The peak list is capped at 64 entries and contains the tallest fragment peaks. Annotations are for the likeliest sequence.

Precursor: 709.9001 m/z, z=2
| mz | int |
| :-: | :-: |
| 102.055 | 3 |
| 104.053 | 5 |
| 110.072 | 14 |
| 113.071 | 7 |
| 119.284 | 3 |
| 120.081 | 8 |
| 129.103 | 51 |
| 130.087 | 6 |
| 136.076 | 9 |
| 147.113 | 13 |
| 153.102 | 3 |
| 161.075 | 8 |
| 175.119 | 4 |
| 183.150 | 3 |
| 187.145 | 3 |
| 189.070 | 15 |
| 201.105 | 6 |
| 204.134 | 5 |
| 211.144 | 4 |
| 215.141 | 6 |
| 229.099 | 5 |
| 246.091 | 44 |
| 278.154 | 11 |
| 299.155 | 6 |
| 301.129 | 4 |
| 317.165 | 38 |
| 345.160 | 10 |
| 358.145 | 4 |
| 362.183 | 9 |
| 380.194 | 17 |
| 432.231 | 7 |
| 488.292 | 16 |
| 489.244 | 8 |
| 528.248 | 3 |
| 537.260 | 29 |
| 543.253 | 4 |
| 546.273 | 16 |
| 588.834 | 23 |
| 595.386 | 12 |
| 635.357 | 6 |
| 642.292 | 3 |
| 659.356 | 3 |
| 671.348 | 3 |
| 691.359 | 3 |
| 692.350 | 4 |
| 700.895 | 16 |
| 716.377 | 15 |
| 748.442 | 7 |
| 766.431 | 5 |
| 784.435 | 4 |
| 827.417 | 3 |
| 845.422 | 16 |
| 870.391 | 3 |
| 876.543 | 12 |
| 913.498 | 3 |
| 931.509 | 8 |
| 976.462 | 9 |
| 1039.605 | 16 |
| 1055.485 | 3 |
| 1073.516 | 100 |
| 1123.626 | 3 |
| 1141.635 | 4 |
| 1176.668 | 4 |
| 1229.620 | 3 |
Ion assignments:
y1 147.113
y2 278.154
y4 488.292
y5 635.357
y6 748.442
y7 876.543
y8 1039.605
y9 1176.668
y9++ 588.834
b3 380.194
b4 543.253
b5 671.348
b6 784.435
b7 931.509
b9 1141.635
y1-H2O 129.103
y1-NH3 130.087
b3-H2O 362.183
b6-H2O 766.431
b7-H2O 913.498
b9-H2O 1123.626
a1 102.055
a2 215.141
prec-H2O++ 700.895
imm M 104.053
imm H 110.072
imm F 120.081
imm Y 136.076
Proposed peptide: EIHYKLFPLMK (confidence 99%)
Theoretical neutral mass: 1417.7792 Da
Intensity explained: 41%
Bonds covered: 8 of 10
From protein: 4-hydroxy-tetrahydrodipicolinate synthase (dapA, Q6LZP8)
Residues: 228-238
Measured neutral mass: 1417.786 Da

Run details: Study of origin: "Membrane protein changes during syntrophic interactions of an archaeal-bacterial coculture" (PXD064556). Organisms in this study: Nitratidesulfovibrio vulgaris str. Hildenborough and Methanococcus maripaludis S2. Conditions of this sample: treatment: monoculture; material: whole cells; medium: CCMA medium, anaerobic, 37 °C; time: stationary phase. Protease: trypsin. The instrument in this experiment was Orbitrap Exploris 480; ions were fragmented by HCD.